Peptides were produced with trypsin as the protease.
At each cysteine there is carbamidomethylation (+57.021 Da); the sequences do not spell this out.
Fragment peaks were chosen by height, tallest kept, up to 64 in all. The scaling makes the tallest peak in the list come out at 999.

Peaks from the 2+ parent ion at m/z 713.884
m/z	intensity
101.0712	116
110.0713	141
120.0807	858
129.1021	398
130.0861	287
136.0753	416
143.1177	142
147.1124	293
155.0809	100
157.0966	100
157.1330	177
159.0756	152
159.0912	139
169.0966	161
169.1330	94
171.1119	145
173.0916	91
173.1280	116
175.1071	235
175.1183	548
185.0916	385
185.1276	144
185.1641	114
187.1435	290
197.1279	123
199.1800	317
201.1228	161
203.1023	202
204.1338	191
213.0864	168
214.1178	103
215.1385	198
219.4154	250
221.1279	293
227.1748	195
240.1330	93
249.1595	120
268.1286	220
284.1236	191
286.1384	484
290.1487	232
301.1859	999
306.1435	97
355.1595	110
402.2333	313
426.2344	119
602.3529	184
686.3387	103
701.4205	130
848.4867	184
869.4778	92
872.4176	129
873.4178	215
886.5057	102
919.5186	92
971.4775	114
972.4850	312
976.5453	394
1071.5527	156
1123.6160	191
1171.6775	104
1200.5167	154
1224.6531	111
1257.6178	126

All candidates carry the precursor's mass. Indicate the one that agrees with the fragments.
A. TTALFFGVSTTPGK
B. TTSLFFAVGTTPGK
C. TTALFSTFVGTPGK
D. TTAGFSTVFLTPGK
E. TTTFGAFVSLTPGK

E
Matching the b and y ions to the spectrum gives 6 for A, 6 for B, 6 for C, 6 for D and 12 for E.

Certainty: 0.99
Identified fragments: y1 (147.11); y2 (204.13); y3 (301.19); y4 (402.23); y6 (602.35); y7 (701.42); y8 (848.49); y9 (919.52); y10 (976.55); y11 (1123.62); y12 (1224.65); b2 (203.10); y1-H2O (129.10); y1-NH3 (130.09); b2-H2O (185.09); b3-H2O (286.14); a2 (175.11); int. PG (155.08); int. SL-CO (173.13); int. LT-CO (187.14); int. LT-H2O (197.13); int. SL (201.12); int. LT (215.14); int. TFG (306.14); immonium F (120.08)